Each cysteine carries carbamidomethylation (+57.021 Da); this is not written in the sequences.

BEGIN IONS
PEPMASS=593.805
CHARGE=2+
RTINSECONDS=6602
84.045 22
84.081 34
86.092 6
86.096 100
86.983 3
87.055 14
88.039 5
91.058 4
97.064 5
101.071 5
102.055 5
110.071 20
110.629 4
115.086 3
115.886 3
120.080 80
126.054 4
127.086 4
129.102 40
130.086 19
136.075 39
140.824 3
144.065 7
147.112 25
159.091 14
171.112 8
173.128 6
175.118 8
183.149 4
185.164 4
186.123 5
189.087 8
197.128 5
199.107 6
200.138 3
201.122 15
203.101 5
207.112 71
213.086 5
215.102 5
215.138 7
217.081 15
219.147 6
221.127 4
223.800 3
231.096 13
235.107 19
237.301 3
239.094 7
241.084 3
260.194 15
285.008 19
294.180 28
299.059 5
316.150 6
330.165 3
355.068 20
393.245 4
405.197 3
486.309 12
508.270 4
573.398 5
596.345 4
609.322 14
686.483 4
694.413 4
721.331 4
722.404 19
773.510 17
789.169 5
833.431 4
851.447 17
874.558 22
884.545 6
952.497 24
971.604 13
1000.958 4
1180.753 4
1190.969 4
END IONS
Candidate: SFTEITDVFK (prob. 99%)
Mods: none | Molecular formula: C55H83N11O18 | Monoisotopic mass: 1185.5918 Da | Backbone bonds with an ion: 8 of 9 | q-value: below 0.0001 | From protein: Growth hormone-regulated TBC protein 1 (MEDL_63531, A0A8S3V2P2) | Neutral mass: 1185.595 Da | Residues whose order the peaks leave open: S1-F2
Peaks accounted for: 147.11 = y1, 294.18 = y2, 393.25 = y3, 508.27 = y4, 609.32 = y5, 722.40 = y6, 851.45 = y7, 952.50 = y8, 235.11 = b2, 129.10 = y1-H2O, 130.09 = y1-NH3, 833.43 = y7-H2O, 207.11 = a2, 197.13 = int. IT-H2O, 203.10 = int. TE-CO, 213.09 = int. TE-H2O, 215.10 = int. DV, 215.14 = int. IT, 231.10 = int. TE, 316.15 = int. TDV, 330.17 = int. ITD, 84.05 = immonium E-H2O, 84.08 = immonium K-NH3, 86.10 = immonium L/I, 88.04 = immonium D, 102.06 = immonium E, 120.08 = immonium F
Looks chimeric with: DTPTSLLTVLK [z=2] - 217.08 = b2, 260.19 = y2, 573.40 = y5, 773.51 = y7, 874.56 = y8, 971.60 = y9

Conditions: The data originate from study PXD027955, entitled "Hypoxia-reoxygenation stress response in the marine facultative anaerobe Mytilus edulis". Source species: Mytilus edulis. The digesting enzyme was trypsin. Acquisition instrument: Q Exactive.